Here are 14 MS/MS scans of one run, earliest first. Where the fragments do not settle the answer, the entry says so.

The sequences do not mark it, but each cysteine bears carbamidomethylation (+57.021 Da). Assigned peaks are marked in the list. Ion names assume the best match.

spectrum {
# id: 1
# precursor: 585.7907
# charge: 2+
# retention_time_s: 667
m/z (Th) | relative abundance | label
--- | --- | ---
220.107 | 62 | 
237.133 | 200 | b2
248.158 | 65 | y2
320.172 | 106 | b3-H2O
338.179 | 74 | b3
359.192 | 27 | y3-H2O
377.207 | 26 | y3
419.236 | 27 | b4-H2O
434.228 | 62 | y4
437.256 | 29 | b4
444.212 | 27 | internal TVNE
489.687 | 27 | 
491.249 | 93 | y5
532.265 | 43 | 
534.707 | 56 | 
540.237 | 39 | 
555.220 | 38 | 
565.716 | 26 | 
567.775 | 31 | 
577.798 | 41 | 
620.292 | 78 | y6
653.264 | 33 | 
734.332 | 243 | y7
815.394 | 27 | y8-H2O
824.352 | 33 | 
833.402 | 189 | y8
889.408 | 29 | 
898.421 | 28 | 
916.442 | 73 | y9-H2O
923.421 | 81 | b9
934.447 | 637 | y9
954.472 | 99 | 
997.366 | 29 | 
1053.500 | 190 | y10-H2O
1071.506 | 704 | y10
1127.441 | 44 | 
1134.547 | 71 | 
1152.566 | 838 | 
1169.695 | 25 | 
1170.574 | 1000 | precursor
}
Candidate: VHTVNEGGETK (0.99)
Calculated monoisotopic mass: 1169.5677 Da
Intensity explained: 71%
Cleavages seen: 9 of 10
Peptide ends: one end was not made by the enzyme

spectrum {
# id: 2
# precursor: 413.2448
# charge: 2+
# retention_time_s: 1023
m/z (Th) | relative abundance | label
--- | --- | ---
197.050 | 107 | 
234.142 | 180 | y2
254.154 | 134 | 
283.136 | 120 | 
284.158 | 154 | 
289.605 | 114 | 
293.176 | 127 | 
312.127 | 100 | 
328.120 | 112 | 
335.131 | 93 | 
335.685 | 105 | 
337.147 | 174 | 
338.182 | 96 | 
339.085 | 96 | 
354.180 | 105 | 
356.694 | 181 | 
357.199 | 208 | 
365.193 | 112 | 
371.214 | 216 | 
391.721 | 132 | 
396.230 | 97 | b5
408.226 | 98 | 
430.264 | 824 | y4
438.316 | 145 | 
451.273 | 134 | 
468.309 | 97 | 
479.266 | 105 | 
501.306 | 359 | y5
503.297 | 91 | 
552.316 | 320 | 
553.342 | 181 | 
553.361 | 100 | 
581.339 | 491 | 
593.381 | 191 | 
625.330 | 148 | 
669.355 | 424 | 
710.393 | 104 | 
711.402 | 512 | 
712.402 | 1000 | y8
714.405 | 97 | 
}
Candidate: LAT(-h2o)GAPVSK (0.85)
Calculated monoisotopic mass: 824.4756 Da
Intensity explained: 30%
Cleavages seen: 4 of 8

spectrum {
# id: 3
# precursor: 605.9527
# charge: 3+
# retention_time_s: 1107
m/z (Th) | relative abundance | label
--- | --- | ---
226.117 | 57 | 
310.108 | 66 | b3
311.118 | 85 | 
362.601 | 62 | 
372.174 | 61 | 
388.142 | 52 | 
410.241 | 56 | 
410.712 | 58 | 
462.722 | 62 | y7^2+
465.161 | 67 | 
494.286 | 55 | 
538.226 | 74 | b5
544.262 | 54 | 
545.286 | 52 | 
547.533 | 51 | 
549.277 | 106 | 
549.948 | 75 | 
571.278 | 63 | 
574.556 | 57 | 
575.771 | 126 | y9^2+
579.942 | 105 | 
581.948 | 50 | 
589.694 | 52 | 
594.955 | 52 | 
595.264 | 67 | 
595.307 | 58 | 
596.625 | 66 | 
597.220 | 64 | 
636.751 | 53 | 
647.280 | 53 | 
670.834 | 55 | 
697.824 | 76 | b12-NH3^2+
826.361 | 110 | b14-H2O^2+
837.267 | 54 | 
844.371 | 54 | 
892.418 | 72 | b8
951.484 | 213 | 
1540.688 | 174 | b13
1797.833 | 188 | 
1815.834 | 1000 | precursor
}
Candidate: GDHLDKPEFDKEQ(deam)EK (0.45)

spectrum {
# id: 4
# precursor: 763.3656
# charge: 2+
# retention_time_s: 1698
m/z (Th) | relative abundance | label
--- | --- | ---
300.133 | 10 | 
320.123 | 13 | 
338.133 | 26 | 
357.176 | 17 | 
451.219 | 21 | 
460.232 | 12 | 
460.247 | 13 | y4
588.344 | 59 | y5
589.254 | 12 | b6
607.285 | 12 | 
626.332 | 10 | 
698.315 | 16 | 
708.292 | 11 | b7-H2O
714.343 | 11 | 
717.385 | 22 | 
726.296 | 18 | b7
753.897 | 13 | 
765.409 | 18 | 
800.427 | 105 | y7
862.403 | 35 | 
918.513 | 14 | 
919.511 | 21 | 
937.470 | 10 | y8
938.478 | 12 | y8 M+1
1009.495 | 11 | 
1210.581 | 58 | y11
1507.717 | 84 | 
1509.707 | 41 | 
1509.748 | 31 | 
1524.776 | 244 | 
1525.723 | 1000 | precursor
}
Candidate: ESVSEGHPDKVADR (0.90)
Calculated monoisotopic mass: 1524.7168 Da
Intensity explained: 66%
Cleavages seen: 5 of 13
Peptide ends: one end was not made by the enzyme

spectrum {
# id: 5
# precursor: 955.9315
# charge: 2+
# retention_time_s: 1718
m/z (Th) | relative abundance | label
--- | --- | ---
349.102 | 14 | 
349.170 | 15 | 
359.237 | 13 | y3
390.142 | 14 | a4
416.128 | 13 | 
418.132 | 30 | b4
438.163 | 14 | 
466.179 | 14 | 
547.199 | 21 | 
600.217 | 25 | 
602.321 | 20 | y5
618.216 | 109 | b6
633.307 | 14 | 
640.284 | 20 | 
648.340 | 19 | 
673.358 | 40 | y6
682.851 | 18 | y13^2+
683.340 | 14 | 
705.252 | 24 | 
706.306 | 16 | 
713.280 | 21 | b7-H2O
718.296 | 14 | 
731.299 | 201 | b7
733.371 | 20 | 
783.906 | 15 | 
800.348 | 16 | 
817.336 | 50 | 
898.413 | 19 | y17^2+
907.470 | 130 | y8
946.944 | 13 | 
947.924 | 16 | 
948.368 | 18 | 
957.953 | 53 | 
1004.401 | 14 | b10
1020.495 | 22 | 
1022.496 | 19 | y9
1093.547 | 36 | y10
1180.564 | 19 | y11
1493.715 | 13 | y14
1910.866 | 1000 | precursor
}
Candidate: N(deam)ACAEALSADPHAENLAR (0.99)
Calculated monoisotopic mass: 1909.8588 Da
Intensity explained: 79%
Cleavages seen: 11 of 17

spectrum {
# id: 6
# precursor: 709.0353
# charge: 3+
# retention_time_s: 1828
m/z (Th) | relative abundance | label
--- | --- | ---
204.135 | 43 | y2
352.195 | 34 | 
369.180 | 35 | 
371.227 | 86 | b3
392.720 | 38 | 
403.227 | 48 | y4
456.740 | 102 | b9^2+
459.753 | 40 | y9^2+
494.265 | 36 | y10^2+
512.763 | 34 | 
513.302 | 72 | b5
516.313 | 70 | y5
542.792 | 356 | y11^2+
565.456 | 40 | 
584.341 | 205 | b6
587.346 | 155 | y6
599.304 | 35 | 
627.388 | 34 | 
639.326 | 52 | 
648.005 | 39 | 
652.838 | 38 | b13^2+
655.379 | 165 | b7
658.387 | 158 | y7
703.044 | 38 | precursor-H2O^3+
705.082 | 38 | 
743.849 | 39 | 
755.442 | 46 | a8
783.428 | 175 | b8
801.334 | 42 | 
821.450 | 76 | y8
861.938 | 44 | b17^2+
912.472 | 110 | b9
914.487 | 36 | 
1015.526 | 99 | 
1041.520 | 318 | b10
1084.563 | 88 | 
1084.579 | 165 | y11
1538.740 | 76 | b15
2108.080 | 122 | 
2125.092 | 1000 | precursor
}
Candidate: KLEAAAAQEEPS(-h2o)PYAAIAQGK (0.90)
Calculated monoisotopic mass: 2124.0851 Da
Intensity explained: 82%
Cleavages seen: 15 of 20

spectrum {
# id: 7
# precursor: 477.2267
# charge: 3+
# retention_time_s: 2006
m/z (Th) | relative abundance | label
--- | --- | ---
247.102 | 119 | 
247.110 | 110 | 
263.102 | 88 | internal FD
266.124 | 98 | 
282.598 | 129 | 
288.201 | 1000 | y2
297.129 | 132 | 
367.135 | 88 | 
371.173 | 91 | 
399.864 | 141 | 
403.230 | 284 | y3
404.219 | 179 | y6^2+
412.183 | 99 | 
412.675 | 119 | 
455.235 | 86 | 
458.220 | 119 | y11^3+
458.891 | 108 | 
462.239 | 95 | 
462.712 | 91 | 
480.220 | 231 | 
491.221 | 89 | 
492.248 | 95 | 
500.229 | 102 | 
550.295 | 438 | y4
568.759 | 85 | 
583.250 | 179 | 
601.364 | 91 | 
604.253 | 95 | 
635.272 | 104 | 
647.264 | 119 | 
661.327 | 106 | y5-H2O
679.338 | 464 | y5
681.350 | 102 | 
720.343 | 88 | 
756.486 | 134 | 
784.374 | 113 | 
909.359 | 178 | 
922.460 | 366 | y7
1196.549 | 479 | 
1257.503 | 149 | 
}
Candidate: GGFT(-h2o)YDKEFDIR (0.80)

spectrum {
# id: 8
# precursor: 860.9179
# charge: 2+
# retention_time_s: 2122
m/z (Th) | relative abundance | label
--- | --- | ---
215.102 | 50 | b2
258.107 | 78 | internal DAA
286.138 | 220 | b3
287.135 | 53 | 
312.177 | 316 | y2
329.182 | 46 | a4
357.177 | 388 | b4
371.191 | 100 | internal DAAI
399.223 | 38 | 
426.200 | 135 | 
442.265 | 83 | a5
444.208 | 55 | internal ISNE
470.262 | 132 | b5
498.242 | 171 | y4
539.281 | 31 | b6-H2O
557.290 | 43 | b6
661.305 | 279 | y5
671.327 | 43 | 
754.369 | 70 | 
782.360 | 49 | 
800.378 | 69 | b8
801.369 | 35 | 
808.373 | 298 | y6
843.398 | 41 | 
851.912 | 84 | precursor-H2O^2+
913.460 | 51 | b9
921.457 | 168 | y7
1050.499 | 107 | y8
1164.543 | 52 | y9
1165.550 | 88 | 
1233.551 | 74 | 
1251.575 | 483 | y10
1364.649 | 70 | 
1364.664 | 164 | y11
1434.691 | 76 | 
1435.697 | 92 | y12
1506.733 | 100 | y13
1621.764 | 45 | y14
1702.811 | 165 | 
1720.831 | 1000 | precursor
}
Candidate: VDAAISNELFYADHR (0.99)
Calculated monoisotopic mass: 1719.8216 Da
Intensity explained: 83%
Cleavages seen: 12 of 14
Peptide ends: one end was not made by the enzyme

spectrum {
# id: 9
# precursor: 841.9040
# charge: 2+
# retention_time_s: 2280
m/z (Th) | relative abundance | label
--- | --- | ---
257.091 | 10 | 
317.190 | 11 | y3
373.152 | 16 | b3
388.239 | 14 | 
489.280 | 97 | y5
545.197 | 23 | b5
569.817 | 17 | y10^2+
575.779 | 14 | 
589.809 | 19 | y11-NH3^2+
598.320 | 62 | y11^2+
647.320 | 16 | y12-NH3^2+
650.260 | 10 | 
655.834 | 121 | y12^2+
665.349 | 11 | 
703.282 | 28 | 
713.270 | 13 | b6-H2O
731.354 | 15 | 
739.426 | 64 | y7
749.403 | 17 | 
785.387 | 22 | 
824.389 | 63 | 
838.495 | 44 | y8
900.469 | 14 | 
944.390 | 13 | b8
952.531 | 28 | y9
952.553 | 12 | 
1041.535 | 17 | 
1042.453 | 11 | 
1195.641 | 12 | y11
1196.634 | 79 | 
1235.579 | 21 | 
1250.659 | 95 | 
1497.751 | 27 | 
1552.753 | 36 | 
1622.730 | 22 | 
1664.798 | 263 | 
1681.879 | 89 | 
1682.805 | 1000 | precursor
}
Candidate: EGWN(deam)GWNVLHTAAAR (0.99)
Calculated monoisotopic mass: 1681.7961 Da
Intensity explained: 64%
Cleavages seen: 8 of 14

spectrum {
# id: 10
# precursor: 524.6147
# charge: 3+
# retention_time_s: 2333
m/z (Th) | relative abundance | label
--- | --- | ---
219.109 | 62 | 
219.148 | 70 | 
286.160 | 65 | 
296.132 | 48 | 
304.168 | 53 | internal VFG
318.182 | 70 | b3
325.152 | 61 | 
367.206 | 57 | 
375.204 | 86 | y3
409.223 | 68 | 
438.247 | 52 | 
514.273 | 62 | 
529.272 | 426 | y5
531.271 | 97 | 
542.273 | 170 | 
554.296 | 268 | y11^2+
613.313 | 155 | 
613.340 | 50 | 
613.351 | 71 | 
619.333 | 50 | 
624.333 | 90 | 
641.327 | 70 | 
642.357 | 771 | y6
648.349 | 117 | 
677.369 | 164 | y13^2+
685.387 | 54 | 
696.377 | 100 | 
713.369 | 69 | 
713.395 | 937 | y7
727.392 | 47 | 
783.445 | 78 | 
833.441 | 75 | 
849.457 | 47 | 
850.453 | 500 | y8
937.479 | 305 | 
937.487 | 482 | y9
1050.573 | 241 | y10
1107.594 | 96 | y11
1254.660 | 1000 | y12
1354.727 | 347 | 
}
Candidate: FAVFGLSHALAT(-h2o)EAR (0.80) or FAVFGLSHALATE(-h2o)AR (0.10)
The site of the modification is ambiguous.

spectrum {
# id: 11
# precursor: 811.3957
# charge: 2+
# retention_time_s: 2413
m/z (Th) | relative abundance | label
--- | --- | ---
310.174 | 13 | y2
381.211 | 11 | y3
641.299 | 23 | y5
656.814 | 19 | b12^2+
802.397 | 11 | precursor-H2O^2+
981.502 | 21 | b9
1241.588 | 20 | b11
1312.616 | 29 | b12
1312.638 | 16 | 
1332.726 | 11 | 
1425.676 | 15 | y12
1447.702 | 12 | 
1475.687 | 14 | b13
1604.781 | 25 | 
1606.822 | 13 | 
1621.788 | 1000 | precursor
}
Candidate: PVLDDGRLDMEAYK (0.90)
Calculated monoisotopic mass: 1620.7818 Da
Intensity explained: 94%
Cleavages seen: 5 of 13
Peptide ends: one end was not made by the enzyme

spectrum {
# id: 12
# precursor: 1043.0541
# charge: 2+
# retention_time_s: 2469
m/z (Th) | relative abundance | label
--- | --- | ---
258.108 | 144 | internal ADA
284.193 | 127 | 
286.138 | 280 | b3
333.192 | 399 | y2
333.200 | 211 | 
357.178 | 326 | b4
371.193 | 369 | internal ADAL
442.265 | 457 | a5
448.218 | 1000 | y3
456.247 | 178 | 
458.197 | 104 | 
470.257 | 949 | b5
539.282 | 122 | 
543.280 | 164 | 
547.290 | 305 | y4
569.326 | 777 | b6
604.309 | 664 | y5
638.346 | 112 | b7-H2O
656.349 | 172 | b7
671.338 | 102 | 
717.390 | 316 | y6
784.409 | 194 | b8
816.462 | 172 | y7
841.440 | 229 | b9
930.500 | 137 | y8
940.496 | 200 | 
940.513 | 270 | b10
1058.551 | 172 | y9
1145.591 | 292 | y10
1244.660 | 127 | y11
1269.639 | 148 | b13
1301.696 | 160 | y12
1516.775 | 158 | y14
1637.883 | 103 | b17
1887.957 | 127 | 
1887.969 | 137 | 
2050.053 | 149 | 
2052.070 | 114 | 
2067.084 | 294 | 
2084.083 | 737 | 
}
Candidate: VADALVSQGVSQNVLGVDWK (0.99)
Calculated monoisotopic mass: 2084.0902 Da
Intensity explained: 75%
Cleavages seen: 16 of 19
Peptide ends: one end was not made by the enzyme

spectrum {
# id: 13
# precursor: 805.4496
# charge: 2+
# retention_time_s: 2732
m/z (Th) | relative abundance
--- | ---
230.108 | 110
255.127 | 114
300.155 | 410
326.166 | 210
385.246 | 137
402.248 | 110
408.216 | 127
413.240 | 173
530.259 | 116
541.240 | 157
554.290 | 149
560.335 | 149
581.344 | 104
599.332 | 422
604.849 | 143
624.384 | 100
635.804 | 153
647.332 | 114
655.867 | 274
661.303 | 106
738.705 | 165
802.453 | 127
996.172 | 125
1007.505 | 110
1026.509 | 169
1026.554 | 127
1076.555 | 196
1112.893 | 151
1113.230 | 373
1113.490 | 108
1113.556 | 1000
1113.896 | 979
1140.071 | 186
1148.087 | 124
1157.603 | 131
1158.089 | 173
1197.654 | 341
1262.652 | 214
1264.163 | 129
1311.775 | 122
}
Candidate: unidentified

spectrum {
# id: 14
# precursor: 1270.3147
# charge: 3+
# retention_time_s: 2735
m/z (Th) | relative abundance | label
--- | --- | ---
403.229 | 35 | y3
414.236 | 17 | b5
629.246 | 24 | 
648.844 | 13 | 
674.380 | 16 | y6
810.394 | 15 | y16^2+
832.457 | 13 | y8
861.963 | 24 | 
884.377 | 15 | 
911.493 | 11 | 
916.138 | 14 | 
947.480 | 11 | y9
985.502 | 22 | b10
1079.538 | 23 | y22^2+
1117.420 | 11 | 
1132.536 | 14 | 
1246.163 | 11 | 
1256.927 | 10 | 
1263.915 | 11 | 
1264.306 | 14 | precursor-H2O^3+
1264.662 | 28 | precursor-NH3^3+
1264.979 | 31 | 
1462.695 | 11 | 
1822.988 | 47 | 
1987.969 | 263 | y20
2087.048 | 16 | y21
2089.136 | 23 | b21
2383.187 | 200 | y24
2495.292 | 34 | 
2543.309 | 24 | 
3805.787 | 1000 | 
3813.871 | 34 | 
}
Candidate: ASGVVNTENLLNTLPQAVPGITSNVNNGSN(deam)GTATVDLR (0.85)
Calculated monoisotopic mass: 3807.9239 Da
Intensity explained: 34%
Cleavages seen: 12 of 37

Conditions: Origin (species): Caulobacter vibrioides NA1000. Conditions of this sample: strain: NA1000; material: whole cells. Proteolytic enzyme: trypsin. The mass spectrometer used for acquisition was timsTOF Pro.